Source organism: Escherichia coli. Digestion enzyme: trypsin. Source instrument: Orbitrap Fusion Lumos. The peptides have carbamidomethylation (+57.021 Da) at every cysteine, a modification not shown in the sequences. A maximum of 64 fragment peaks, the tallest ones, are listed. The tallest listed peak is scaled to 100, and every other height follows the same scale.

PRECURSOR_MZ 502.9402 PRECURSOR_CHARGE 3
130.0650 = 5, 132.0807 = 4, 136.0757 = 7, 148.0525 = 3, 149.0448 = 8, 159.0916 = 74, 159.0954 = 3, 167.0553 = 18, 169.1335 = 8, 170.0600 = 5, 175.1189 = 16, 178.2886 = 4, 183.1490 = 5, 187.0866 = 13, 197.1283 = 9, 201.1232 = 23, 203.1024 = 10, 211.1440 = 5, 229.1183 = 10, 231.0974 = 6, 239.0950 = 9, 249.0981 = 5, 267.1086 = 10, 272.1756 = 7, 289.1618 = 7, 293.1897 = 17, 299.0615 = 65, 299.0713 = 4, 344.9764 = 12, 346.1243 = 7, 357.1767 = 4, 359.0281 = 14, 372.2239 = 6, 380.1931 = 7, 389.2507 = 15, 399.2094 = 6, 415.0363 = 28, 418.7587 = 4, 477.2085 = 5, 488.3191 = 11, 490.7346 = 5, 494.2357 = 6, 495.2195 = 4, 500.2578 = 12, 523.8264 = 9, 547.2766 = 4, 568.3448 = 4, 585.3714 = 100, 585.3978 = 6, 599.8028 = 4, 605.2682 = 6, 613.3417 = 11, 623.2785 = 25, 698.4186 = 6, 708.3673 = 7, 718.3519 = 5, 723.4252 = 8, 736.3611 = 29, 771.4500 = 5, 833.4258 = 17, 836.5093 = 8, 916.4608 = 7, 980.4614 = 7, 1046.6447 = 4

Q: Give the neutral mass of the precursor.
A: Multiplying (m/z − 1.00728) by 3 gives a neutral mass of 1505.799 Da.

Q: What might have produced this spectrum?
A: {"EHIDQLWPVLTR": "confident, 99%"}

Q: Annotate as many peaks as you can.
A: {"175.12": "y1", "389.25": "y3", "488.32": "y4", "585.37": "y5", "293.19": "y5^2", "771.45": "y6", "267.11": "b2", "380.19": "b3", "495.22": "b4", "623.28": "b5", "736.36": "b6", "372.22": "y3-NH3", "568.34": "y5-NH3", "249.10": "b2-H2O", "477.21": "b4-H2O", "605.27": "b5-H2O", "718.35": "b6-H2O", "708.37": "a6", "169.13": "int(PV-CO)", "197.13": "int(PV)", "201.12": "int(ID-CO)", "229.12": "int(ID)", "357.18": "int(IDQ)", "494.24": "int(HIDQ)", "159.09": "immonium W"}